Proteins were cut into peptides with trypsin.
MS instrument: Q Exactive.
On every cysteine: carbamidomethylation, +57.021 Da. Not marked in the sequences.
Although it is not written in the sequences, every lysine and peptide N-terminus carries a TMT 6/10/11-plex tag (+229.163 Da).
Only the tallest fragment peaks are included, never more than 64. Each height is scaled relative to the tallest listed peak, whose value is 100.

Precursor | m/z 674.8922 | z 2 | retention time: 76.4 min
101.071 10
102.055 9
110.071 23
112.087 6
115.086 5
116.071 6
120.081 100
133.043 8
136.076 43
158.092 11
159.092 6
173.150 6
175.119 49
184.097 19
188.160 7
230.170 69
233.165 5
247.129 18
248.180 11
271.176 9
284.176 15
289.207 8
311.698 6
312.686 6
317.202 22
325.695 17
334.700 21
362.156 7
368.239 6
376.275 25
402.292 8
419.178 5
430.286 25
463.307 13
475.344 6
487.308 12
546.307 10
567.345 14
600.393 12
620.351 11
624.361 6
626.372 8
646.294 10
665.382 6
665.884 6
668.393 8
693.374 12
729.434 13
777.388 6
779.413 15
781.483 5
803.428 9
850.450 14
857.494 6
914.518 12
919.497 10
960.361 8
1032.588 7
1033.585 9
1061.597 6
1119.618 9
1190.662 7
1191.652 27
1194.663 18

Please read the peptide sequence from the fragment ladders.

The uncharged mass of the precursor at m/z 674.8922 (2+) is 1347.770 Da.

y ladder as read from the C-terminus, with water plus a proton (19.018) as the base:
y1 175.119: +156.101 = R
y 620.351: +445.232 = a stretch that the mass alone does not identify
y 919.497: +299.146 = a gap that could be L/I + W
y 1032.588: +113.091 = L/I
From the last y ion to the intact peptide (MH+): 316.19 = S with the terminal +229.16

b ladder (N-terminus first), start = proton (1.007):
b1 317.202: +316.195 = S with the terminal +229.16
b2 430.286: +113.084 = L/I
b3 487.308: +57.022 = G
b4 600.393: +113.085 = L/I
b5 729.434: +129.041 = E
b6 857.494: +128.060 = Q
b7 914.518: +57.024 = G
Beyond the last b ion, up to the whole peptide (MH+, less water): 416.25 = a stretch that the mass alone does not identify

Given the precursor mass, the b ion at 914.518 and the y ion at 175.119 break bonds that are 260.15 apart: a gap that could be F + L/I

From these steps alone: SLGLEQG<gap 260.15>R. Each L may be isoleucine.

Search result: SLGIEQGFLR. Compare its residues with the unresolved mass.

260.15 Da is FL, whose residues add up to 260.152.
The peptide's calculated mass is 1347.771 Da.

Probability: 0.99
Fragment matches: 101.07 -> imm. Q; 102.06 -> imm. E; 112.09 -> imm. R-NH3; 120.08 -> imm. F; 158.09 -> y1-NH3+; 175.12 -> y1+; 230.17 -> whole tag; 271.18 -> y2-NH3+; 289.21 -> a1+; 317.20 -> b1+; 402.29 -> a2+; 430.29 -> b2+; 487.31 -> b3+; 600.39 -> b4+; 620.35 -> y5+; 665.88 -> prec-H2O++; 729.43 -> b5+; 857.49 -> b6+; 914.52 -> b7+; 919.50 -> y8+; 1032.59 -> y9+